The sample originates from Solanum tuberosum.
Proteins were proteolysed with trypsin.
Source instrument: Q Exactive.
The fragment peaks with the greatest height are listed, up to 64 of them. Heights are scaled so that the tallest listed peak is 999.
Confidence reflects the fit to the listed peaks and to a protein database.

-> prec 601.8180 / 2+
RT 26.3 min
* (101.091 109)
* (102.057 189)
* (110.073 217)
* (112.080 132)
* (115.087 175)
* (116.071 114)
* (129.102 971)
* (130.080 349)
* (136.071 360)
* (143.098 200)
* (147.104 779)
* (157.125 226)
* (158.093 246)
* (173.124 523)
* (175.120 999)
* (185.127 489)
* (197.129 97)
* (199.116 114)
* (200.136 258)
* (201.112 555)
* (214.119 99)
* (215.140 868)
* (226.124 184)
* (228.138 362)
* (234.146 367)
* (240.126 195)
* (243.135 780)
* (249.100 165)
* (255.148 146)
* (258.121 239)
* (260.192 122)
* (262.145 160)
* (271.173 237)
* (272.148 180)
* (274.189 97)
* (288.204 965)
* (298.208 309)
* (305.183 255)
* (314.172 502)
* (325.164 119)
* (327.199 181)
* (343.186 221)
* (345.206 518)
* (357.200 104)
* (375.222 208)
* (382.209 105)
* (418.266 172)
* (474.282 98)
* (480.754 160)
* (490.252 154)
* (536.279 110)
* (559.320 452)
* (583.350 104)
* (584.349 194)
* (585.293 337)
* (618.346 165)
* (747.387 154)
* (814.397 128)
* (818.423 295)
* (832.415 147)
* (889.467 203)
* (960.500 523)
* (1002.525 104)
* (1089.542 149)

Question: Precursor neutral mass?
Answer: Mass (neutral) 1201.621 Da, computed as (m/z − 1.00728) × 2.

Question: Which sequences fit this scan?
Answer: IEAAAEKDIDK (99%)

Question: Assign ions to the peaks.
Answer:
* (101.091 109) unknown
* (102.057 189) E immonium
* (110.073 217) unknown
* (112.080 132) unknown
* (115.087 175) unknown
* (116.071 114) unknown
* (129.102 971) y_1-18
* (130.080 349) unknown
* (136.071 360) unknown
* (143.098 200) unknown
* (147.104 779) unknown
* (157.125 226) unknown
* (158.093 246) unknown
* (173.124 523) unknown
* (175.120 999) unknown
* (185.127 489) unknown
* (197.129 97) unknown
* (199.116 114) unknown
* (200.136 258) unknown
* (201.112 555) unknown
* (214.119 99) AAA internal
* (215.140 868) a_2
* (226.124 184) unknown
* (228.138 362) unknown
* (234.146 367) unknown
* (240.126 195) unknown
* (243.135 780) b_2
* (249.100 165) unknown
* (255.148 146) unknown
* (258.121 239) unknown
* (260.192 122) unknown
* (262.145 160) unknown
* (271.173 237) unknown
* (272.148 180) unknown
* (274.189 97) unknown
* (288.204 965) unknown
* (298.208 309) unknown
* (305.183 255) unknown
* (314.172 502) b_3
* (325.164 119) unknown
* (327.199 181) unknown
* (343.186 221) unknown
* (345.206 518) unknown
* (357.200 104) b_7^2
* (375.222 208) y_3
* (382.209 105) unknown
* (418.266 172) unknown
* (474.282 98) unknown
* (480.754 160) y_9^2
* (490.252 154) y_4
* (536.279 110) unknown
* (559.320 452) unknown
* (583.350 104) unknown
* (584.349 194) unknown
* (585.293 337) b_6
* (618.346 165) y_5
* (747.387 154) y_6
* (814.397 128) unknown
* (818.423 295) y_7
* (832.415 147) unknown
* (889.467 203) y_8
* (960.500 523) y_9
* (1002.525 104) unknown
* (1089.542 149) y_10

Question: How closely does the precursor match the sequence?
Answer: The computed m/z is 601.8168; the error is therefore +2.0 ppm.

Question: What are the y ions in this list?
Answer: y3, y4, y5, y6, y7, y8, y9 and y10.

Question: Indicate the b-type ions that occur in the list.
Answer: b2, b3, b6 and b7.